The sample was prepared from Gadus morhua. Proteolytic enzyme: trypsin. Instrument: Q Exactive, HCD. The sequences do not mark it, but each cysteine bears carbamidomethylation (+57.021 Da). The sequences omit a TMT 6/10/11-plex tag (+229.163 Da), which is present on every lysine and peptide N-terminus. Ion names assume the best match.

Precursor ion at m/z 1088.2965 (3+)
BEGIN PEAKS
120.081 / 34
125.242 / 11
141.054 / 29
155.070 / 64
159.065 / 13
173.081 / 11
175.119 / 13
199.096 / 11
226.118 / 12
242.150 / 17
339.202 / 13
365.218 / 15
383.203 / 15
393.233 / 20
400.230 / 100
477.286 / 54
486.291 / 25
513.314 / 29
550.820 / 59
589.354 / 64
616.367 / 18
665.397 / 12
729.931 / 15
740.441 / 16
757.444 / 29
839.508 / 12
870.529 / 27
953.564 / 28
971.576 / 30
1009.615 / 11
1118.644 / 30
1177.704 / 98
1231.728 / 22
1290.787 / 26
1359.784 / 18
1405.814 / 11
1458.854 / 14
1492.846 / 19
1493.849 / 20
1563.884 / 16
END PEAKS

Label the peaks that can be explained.
120.081: imm(F), 175.119: y1, 226.118: internal PAG, 242.150: internal IQ, 339.202: internal LPAG, 365.218: internal PVPA, 383.203: y4-17, 393.233: b1, 400.230: y4, 513.314: y5, 589.354: b3, 740.441: y7, 757.444: b5, 839.508: y8, 870.529: b6, 953.564: b7-18, 971.576: b7, 1009.615: y10, 1118.644: b8, 1177.704: y12, 1231.728: b9, 1290.787: y13, 1359.784: b10, 1405.814: y14, 1458.854: b11, 1492.846: y15, 1493.849: y15+i, 1563.884: y16

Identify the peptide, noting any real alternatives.
YPVPALTFIQVLQASDLPAGLVNIIPGAR
Certainty: 99%
Next best: none close

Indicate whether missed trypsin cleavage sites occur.
There are none.